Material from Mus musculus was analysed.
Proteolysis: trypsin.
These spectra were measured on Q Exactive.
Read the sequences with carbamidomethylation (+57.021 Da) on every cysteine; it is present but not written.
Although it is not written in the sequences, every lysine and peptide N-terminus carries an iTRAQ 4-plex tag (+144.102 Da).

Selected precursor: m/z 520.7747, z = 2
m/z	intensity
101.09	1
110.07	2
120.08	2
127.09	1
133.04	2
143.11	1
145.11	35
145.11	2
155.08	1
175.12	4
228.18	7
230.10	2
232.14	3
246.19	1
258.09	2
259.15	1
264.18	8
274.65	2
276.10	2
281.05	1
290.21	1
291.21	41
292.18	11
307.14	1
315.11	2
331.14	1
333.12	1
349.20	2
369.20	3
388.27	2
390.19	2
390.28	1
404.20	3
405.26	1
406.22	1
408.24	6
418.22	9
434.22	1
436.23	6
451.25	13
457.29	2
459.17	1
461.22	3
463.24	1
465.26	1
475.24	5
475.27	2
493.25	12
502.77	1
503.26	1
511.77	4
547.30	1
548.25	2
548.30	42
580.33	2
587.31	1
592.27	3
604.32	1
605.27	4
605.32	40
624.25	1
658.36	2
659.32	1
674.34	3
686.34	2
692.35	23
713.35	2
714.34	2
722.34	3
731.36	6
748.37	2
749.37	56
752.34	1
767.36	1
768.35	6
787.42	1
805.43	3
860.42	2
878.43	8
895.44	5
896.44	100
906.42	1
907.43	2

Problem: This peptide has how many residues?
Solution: The peptide has 7 residues.

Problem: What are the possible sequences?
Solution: FGSGPCK, probability 99%

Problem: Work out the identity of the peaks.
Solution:
y1 291.21
y2 451.25
y3 548.30
y4 605.32
y5 692.35
y6 749.37
b1 292.18
b2 349.20
b3 436.23
b4 493.25
y2-NH3 434.22
y4-H2O 587.31
y5-H2O 674.34
y6-H2O 731.36
b3-H2O 418.22
b4-H2O 475.24
a1 264.18
a3 408.24
a4 465.26
precursor-H2O^2+ 511.77
GP-CO internal 127.09
GP internal 155.08
PC-CO internal 230.10
PC internal 258.09
GPC internal 315.11
immonium F 120.08
immonium C(cam) 133.04
tag ion 145.11

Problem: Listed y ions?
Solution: y1, y2, y3, y4, y5 and y6.

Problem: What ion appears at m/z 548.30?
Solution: m/z: 548.30 | Ion: y3 | Description: the last 3 residues (PCK), charge 1+

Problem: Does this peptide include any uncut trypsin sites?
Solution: None.

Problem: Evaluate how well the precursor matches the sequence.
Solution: By calculation the m/z is 520.7755, which means an error of -1.5 ppm.